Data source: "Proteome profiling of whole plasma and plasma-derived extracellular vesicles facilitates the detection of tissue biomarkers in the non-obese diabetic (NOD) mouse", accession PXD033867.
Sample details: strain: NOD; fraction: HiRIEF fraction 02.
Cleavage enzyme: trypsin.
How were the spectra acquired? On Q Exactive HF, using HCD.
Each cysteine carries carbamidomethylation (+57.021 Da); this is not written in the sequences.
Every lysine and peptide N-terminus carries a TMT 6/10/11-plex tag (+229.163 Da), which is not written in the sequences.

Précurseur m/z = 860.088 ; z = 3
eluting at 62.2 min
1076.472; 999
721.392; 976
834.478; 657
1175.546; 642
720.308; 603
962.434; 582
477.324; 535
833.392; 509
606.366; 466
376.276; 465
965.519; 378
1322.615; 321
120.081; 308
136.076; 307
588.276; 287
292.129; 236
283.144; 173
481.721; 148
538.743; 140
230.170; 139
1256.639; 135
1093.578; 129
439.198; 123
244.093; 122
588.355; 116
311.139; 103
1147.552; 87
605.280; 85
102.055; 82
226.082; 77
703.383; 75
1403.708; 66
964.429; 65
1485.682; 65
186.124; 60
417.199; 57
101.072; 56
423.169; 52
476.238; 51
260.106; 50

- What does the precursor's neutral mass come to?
  (m/z − 1.00728) × 3 = 2577.242 Da.

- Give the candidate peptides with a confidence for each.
  - DMEDLENVFYQMIDETK - 99%

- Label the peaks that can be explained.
  imm. Q 101.072
imm. E 102.055
imm. F 120.081
imm. Y 136.076
internal-EN-H2O 226.082
intact tag 230.170
internal-EN 244.093
internal-QM 260.106
internal-FY-CO 283.144
internal-YQ 292.129
internal-FY 311.139
y1 376.276
internal-YQM 423.169
internal-FYQ 439.198
b2 476.238
y2 477.324
y3-H2O 588.355
b3 605.280
y3 606.366
y4-H2O 703.383
b4 720.308
y4 721.392
b5 833.392
y5 834.478
b6 962.434
y6 965.519
b7 1076.472
y7 1093.578
a8 1147.552
b8 1175.546
y8 1256.639
b9 1322.615
y9 1403.708
b10 1485.682

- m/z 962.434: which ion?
  m/z 962.434 is identified as b6, representing the first 6 residues (DMEDLE), charge 1+.